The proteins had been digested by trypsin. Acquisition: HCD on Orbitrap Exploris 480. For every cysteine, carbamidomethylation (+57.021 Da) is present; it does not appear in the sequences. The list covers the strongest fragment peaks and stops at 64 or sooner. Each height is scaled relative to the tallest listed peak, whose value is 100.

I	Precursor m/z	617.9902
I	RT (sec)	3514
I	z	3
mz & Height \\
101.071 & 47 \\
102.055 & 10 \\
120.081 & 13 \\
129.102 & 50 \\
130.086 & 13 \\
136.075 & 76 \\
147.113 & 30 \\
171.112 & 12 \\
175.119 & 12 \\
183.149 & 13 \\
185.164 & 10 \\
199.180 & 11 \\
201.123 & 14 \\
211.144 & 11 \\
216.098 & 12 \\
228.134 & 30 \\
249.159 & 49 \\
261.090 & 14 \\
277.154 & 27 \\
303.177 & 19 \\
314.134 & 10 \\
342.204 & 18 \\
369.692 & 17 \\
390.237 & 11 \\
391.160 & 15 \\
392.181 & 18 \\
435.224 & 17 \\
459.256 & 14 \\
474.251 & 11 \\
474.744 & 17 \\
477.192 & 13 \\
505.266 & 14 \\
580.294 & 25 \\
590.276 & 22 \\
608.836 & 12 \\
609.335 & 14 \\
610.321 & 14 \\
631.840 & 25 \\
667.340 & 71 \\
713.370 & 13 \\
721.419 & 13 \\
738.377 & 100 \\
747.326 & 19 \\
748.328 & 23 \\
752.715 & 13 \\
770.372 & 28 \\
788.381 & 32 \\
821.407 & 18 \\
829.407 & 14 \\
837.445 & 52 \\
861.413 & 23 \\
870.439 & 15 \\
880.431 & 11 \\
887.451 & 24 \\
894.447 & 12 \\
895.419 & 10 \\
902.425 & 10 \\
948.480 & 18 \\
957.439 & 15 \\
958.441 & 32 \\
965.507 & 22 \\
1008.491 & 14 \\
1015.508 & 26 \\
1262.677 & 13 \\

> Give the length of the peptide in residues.
It has 17 residues.

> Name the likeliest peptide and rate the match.
LPTDYPTVQVAGGYKDK
Posterior probability: 99%
Other contenders: nothing close

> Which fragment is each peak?
147.113 y1
390.237 y3
277.154 y4++
610.321 y5
667.340 y6
738.377 y7
369.692 y7++
837.445 y8
965.507 y9
1262.677 y12
631.840 y12++
713.370 y13++
821.407 y15++
580.294 y16+++
211.144 b2
590.276 b5
788.381 b7
887.451 b8
1015.508 b9
129.102 y1-H2O
130.086 y1-NH3
948.480 y9-NH3
474.251 y9-H2O++
474.744 y9-NH3++
770.372 b7-H2O
183.149 a2
171.112 int. VA
201.123 int. TV
228.134 int. VQ
314.134 int. PTD
101.071 imm Q
136.075 imm Y